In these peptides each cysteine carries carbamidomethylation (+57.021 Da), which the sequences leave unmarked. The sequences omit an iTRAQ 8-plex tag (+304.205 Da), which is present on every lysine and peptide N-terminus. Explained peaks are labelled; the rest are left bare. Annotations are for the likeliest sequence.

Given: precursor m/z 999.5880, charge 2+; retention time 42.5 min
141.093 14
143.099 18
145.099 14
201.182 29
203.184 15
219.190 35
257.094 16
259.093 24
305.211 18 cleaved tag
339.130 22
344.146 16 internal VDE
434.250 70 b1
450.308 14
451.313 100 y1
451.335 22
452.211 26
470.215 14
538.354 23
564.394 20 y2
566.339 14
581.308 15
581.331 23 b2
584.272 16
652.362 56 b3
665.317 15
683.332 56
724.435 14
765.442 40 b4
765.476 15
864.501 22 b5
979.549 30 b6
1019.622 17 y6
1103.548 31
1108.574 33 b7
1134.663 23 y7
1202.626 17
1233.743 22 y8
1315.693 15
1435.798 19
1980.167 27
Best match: EFALVDEVNIIK
ID confidence: very strong, 99%
Calculated monoisotopic mass: 1997.1659 Da
Intensity explained: 48%
Bond coverage: 9 of 11
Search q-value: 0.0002
Source protein: RRM domain-containing protein (Ahy_A06g026968, A0A445CM77)
Protein's organism: Arachis hypogaea
Observed mass: 1997.161 Da
Residues the ladder does not order: V8-I10

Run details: Derived from Arachis hypogaea. Conditions of this sample: run type: fraction series; material: shell; extract: high-pH reversed-phase peptide fraction; itraq channels: mixed treatment conditions. The enzyme used for digestion was trypsin. Instrument | TripleTOF 5600.